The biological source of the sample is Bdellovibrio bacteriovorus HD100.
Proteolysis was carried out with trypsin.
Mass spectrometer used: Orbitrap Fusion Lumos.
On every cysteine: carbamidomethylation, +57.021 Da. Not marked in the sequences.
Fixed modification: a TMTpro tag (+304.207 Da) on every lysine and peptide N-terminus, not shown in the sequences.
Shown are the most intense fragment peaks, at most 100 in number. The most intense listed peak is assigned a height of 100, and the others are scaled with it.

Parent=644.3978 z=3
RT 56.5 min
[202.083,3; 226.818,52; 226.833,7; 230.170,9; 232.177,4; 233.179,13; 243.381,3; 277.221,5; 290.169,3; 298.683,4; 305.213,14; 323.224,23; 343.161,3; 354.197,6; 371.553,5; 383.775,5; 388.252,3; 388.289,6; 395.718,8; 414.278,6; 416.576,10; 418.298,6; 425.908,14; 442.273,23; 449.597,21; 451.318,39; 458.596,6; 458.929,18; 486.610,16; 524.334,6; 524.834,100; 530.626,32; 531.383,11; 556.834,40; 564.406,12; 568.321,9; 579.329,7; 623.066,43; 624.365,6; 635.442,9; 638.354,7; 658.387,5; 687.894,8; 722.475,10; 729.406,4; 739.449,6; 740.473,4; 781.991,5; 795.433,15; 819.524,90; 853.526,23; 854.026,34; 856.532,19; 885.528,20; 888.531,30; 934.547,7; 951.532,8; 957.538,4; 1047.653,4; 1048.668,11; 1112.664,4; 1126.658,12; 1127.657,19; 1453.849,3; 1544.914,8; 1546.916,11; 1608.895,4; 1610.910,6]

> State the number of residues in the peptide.
Residue count: 9.

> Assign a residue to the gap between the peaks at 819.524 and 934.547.
Gap 115.023: aspartate (D), residue mass 115.027.

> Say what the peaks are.
451.318 y1, 564.406 y2, 635.442 y3, 722.475 y4, 819.524 y5, 934.547 y6, 1047.653 y7, 740.473 y8^2, 1112.664 b4, 556.834 b4^2, 1048.668 b4-CH4SO, 623.066 p-CH4SO^3, 305.213 whole tag

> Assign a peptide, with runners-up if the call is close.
{"M(+15.99)KIDPSAIK": "high"}

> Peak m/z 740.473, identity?
mz=740.473; ion=y8^2; description=the last 8 residues (KIDPSAIK), charge 2+

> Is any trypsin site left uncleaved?
Missed cleavage count: 1; located after K2.

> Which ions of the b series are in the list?
b4.